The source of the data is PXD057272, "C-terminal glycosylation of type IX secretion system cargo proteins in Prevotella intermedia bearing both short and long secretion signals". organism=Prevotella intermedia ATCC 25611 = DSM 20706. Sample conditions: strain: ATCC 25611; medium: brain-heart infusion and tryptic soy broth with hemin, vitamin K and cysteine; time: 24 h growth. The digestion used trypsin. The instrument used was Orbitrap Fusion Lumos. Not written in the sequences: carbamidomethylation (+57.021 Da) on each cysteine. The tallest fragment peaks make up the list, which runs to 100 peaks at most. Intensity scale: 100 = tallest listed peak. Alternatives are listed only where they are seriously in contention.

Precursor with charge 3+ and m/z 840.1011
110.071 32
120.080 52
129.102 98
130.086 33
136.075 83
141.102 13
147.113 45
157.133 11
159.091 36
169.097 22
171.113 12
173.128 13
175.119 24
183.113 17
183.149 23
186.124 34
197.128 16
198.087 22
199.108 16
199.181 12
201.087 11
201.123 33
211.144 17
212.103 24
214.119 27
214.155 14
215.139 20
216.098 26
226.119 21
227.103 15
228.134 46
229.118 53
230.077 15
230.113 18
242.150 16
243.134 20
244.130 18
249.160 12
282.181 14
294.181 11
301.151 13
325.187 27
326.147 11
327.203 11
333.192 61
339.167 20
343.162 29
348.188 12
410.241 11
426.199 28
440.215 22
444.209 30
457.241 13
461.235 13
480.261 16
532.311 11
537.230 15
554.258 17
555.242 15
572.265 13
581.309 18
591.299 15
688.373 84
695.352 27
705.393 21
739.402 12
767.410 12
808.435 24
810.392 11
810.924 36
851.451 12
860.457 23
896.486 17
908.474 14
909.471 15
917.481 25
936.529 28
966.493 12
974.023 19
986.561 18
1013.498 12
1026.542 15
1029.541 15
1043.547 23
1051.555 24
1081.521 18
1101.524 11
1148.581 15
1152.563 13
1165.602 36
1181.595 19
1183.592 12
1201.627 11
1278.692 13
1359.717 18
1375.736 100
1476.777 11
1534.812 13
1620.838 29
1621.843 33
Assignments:
147.113: y(1)
333.192: y(2)
480.261: y(3)
581.309: y(4)
695.352: y(5)
808.435: y(6)
936.529: y(7)
1051.555: y(8)
1165.602: y(9)
1278.692: y(10)
1375.736: y(11)
688.373: y(11)(2+)
1476.777: y(12)
767.410: y(13)(2+)
1620.838: y(14)
810.924: y(14)(2+)
860.457: y(15)(2+)
917.481: y(16)(2+)
974.023: y(17)(2+)
229.118: b(2)
343.162: b(3)
444.209: b(4)
572.265: b(5)
129.102: y(1)-H2O
130.086: y(1)-NH3
1148.581: y(9)-NH3
851.451: y(15)-H2O(2+)
908.474: y(16)-H2O(2+)
1029.541: y(18)-NH3(2+)
426.199: b(4)-H2O
554.258: b(5)-H2O
555.242: b(5)-NH3
201.123: a(2)
171.113: internal TP-CO
183.149: internal PL-CO
186.124: internal NV-CO
198.087: internal NT-H2O
199.108: internal TP
211.144: internal PL
212.103: internal TQ-H2O
214.119: internal NV
214.155: internal QL-CO
216.098: internal NT
228.134: internal LN
230.077: internal DN
230.113: internal TQ
242.150: internal QL
244.130: internal DK
301.151: internal NVS
325.187: internal PLN
327.203: internal LNV
440.215: internal PLND
457.241: internal NTQL
120.080: immonium F
159.091: immonium W
1621.843: y(14) iso1
Top candidate: LDNTQLNVSGTPLNDKLNTFWK
Confidence: confident, 99%
Elemental formula: C112H176N30O36
Calculated monoisotopic mass: 2517.2864 Da
Error: -1.9 ppm
Matched intensity: 68%
Bonds covered: 20 of 21
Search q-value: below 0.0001
Neutral mass: 2517.281 Da
Stretches of unproven order: L1-D2